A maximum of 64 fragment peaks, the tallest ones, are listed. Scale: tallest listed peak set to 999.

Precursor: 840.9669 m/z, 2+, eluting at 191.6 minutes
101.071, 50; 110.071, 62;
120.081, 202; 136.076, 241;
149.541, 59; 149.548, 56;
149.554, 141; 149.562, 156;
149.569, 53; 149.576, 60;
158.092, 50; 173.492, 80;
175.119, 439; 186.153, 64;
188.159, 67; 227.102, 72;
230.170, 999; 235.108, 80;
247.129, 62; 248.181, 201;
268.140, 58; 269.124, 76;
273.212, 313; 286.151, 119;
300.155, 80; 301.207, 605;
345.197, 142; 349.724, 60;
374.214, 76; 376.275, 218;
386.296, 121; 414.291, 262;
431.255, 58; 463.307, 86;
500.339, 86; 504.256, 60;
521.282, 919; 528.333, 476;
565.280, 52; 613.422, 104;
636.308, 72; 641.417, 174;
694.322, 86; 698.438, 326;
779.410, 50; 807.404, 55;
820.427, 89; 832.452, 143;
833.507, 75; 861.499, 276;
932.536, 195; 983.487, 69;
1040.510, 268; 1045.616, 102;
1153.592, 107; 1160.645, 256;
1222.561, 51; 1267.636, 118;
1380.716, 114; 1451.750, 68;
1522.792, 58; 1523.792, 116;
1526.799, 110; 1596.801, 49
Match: [TMT6plex]-ALNLGYALDFAQR
Conf.: 0.99
Elemental formula: C74[13C]4H122N19[15N]O21
Precursor error: -0.3 ppm
Order not shown by the fragments: A11-Q12
Peaks accounted for: 101.071 -> immonium Q, 120.081 -> immonium F, 136.076 -> immonium Y, 158.092 -> y1-NH3, 175.119 -> y1, 230.170 -> tag ion, 235.108 -> int YA, 273.212 -> a1, 286.151 -> y2-NH3, 300.155 -> int ALD, 301.207 -> b1, 374.214 -> y3, 386.296 -> a2, 414.291 -> b2, 500.339 -> a3, 504.256 -> y4-NH3, 521.282 -> y4, 528.333 -> b3, 613.422 -> a4, 636.308 -> y5, 641.417 -> b4, 698.438 -> b5, 820.427 -> y7, 832.452 -> parent-NH3++, 833.507 -> a6, 861.499 -> b6, 932.536 -> b7, 983.487 -> y8, 1040.510 -> y9, 1045.616 -> b8, 1153.592 -> y10, 1160.645 -> b9, 1267.636 -> y11, 1380.716 -> y12

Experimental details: Sample: Sus scrofa domesticus. Sample details: strain: Large White; material: myocardial tissue. Protease: trypsin. The spectra come from Orbitrap Fusion, and fragmentation was by HCD.